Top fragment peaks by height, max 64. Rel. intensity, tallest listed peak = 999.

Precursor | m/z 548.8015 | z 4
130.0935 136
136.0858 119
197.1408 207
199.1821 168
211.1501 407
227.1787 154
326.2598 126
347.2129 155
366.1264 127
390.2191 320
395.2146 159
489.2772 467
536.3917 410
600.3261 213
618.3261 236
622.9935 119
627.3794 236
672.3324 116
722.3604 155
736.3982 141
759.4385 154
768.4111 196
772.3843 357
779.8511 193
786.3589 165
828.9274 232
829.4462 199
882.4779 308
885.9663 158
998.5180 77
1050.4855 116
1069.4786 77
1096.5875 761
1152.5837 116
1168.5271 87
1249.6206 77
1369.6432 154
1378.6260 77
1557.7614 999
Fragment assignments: 199.1821 a2, 211.1501 int. PL, 227.1787 b2, 326.2598 b3, 390.2191 y3, 489.2772 y4, 536.3917 b5, 600.3261 y5-H2O, 618.3261 y5, 622.9935 y16+++, 772.3843 y7, 828.9274 y14++, 1050.4855 y9, 1369.6432 y11, 1557.7614 y13
Rank 1: LLVPLVSTYRYDGPEVNTR, 0.99
PTMs: none
Theoretical neutral mass: 2191.1637 Da
Share of listed intensity explained: 52%
Cleavages seen: 10 of 18

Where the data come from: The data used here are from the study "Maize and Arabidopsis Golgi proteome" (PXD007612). The study's record names Arabidopsis thaliana and Zea mays. Enzyme used for proteolysis: trypsin. The measurements were made on TripleTOF 5600.